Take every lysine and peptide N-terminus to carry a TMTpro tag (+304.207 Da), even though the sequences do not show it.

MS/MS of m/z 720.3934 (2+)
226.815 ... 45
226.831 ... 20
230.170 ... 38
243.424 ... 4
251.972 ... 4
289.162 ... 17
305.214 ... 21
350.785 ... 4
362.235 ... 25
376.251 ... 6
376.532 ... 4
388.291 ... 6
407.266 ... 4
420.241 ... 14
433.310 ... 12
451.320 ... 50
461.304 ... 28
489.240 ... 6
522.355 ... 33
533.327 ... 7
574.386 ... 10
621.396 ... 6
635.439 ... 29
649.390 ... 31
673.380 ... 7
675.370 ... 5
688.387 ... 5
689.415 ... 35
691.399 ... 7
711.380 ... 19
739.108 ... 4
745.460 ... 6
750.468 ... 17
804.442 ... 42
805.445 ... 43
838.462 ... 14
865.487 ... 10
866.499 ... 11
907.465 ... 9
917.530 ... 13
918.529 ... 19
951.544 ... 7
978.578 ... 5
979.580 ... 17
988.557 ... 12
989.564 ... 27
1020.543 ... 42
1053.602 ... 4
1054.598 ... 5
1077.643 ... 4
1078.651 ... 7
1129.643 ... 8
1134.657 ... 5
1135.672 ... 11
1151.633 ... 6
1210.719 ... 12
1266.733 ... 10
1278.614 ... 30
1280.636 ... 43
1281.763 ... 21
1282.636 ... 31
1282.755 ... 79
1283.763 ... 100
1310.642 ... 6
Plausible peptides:
1. DIGTFLAENR [90%]
Precursor error: -1.3 ppm
Explained intensity: 15%
Cleavages seen: 6 of 9
From protein: 3-oxoacyl-(Acyl-carrier-protein) synthase III (fabH, Q6MR21)
Position in protein: 34-43
Residues whose order the peaks leave open: G3-T4, A7-E8, N9-R10
Matched peaks:
289.162,y2
305.214,tag ion
420.241,b1
489.240,y4
533.327,b2
673.380,b4-18
691.399,b4
711.380,precursor-18^2
838.462,b5
907.465,y8
951.544,b6
1020.543,y9
1151.633,b8

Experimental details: The sample comes from Bdellovibrio bacteriovorus HD100. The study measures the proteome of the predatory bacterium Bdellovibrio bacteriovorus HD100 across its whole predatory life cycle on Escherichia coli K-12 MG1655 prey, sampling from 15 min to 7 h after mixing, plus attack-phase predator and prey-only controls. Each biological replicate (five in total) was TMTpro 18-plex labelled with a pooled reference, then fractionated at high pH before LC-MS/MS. Protein cleavage by trypsin. Instrument for these spectra: Orbitrap Fusion Lumos.